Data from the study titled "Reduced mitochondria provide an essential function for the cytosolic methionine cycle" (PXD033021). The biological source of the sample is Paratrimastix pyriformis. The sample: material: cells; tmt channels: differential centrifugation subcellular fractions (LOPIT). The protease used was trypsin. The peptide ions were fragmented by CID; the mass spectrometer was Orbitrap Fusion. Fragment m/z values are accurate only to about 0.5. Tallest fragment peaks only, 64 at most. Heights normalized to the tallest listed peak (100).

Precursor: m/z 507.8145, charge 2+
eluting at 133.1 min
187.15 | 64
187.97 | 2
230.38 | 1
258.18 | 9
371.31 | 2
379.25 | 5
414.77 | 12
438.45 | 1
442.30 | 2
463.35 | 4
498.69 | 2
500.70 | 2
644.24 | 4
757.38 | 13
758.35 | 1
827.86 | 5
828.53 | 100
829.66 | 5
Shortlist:
- [TMT6plex]-VIAMIAPA: near certain, 99%
Elemental formula: C44[13C]4H84N9[15N]O11S; Monoisotopic mass: 1013.6146 Da; Error: -0.2 ppm; Intensity explained: 85%; Bond coverage: 4 of 7; Observed mass: 1013.614 Da
Assignments: y2 +PA 187.15 | y3 +A 258.18 | b2 +[TMT6plex]-VI 442.30 | b4 +AM 644.24 | b5 +I 757.38 | b6 +A 828.53 | b5 iso1 758.35 | b6 iso1 829.66